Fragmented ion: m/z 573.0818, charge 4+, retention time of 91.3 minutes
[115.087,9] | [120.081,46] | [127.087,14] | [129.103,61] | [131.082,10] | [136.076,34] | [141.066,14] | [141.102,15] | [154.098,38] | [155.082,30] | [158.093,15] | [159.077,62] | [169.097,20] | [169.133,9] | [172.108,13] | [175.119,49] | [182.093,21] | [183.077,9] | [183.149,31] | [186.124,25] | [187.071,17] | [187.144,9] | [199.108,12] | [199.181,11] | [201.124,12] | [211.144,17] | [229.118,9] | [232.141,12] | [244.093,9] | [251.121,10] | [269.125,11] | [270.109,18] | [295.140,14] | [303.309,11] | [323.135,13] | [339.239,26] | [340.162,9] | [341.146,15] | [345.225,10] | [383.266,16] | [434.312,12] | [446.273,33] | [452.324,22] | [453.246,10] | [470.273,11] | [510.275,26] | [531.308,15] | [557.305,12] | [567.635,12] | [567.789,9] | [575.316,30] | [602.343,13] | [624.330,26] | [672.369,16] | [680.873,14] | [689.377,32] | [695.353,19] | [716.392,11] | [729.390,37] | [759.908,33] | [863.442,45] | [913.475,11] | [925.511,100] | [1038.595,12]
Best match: (+57.02)-GQKVLDSGAPIKIPVGPETLGR
Chance of being right: 55%
Competing matches: GQK(+57.02)VLDSGAPIKIPVGPETLGR (confidence 20%); none of these (confidence 25%)
The peaks do not settle the modification site.
Measured neutral mass: 2288.298 Da
Explained peaks, taking the likeliest candidate:
[115.087,9] "n/a" | [120.081,46] "n/a" | [127.087,14] "n/a" | [129.103,61] "n/a" | [131.082,10] "n/a" | [136.076,34] "n/a" | [141.066,14] "n/a" | [141.102,15] "n/a" | [154.098,38] "n/a" | [155.082,30] "n/a" | [158.093,15] "y1-NH3" | [159.077,62] "n/a" | [169.097,20] "n/a" | [169.133,9] "n/a" | [172.108,13] "n/a" | [175.119,49] "y1" | [182.093,21] "n/a" | [183.077,9] "n/a" | [183.149,31] "n/a" | [186.124,25] "n/a" | [187.071,17] "n/a" | [187.144,9] "n/a" | [199.108,12] "n/a" | [199.181,11] "n/a" | [201.124,12] "n/a" | [211.144,17] "n/a" | [229.118,9] "n/a" | [232.141,12] "y2" | [244.093,9] "n/a" | [251.121,10] "n/a" | [269.125,11] "n/a" | [270.109,18] "n/a" | [295.140,14] "n/a" | [303.309,11] "n/a" | [323.135,13] "n/a" | [339.239,26] "int(PIK)" | [340.162,9] "n/a" | [341.146,15] "n/a" | [345.225,10] "y3" | [383.266,16] "n/a" | [434.312,12] "n/a" | [446.273,33] "y4" | [452.324,22] "int(PIKI)" | [453.246,10] "b4-NH3" | [470.273,11] "b4" | [510.275,26] "n/a" | [531.308,15] "y16+++" | [557.305,12] "y5-H2O" | [567.635,12] "n/a" | [567.789,9] "n/a" | [575.316,30] "y5" | [602.343,13] "n/a" | [624.330,26] "n/a" | [672.369,16] "y6" | [680.873,14] "n/a" | [689.377,32] "n/a" | [695.353,19] "n/a" | [716.392,11] "n/a" | [729.390,37] "y7" | [759.908,33] "n/a" | [863.442,45] "n/a" | [913.475,11] "b9" | [925.511,100] "y9" | [1038.595,12] "y10"

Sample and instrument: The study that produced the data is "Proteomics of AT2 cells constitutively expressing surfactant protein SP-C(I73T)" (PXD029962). The sample derives from Mus musculus. Experimental condition: strain: C57BL/6J; material: isolated lung alveolar type 2 cells; genotype: wild type (WT/CreERT). The peptides result from digestion with trypsin. Instrument: Q Exactive HF; fragmentation: HCD.